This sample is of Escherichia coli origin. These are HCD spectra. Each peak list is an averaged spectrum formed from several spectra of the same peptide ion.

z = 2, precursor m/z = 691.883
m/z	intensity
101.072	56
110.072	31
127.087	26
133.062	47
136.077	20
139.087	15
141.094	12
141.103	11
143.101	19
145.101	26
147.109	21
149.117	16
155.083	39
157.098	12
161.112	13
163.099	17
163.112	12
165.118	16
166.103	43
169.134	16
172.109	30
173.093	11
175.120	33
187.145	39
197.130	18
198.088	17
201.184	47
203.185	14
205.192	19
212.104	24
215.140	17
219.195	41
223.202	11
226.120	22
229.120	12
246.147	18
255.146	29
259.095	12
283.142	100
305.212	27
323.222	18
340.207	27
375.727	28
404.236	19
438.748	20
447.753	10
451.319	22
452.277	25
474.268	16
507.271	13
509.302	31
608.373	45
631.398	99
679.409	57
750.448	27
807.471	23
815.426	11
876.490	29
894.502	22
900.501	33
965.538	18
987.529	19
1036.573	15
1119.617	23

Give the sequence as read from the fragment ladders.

Converting the precursor at m/z 691.883 (2+) to neutral mass gives 1381.751 Da.

b ladder, starting at 1.007 for a proton, read from the N-terminus:
b1 452.277: +451.270 = F with the terminal +304.21
b2 509.302: +57.025 = G
b3 608.373: +99.071 = V
b4 679.409: +71.036 = A
b5 750.448: +71.039 = A
b6 807.471: +57.023 = G
b7 894.502: +87.031 = S
b8 965.538: +71.036 = A
b9 1036.573: +71.035 = A
Between the last b ion and the whole peptide (MH+ - H2O): 328.18 = an open gap

These steps get as far as [+304.2054]-FGVAAGSAA<328.18>, leaving the gaps open.

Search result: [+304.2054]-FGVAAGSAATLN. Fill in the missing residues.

328.18 Da is TLN, whose residues add up to 328.175.
The whole peptide comes to 1381.751 Da, against 1381.751 measured.

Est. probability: 0.99
Peak labels: [(679.409, "b4"), (133.062, "y1"), (608.373, "b3"), (509.302, "b2"), (876.490, "b7-H2O"), (750.448, "b5"), (305.212, "tag ion"), (452.277, "b1"), (807.471, "b6"), (1119.617, "b10-H2O"), (894.502, "b7"), (965.538, "b8"), (246.147, "y2"), (1036.573, "b9"), (229.120, "y2-NH3")]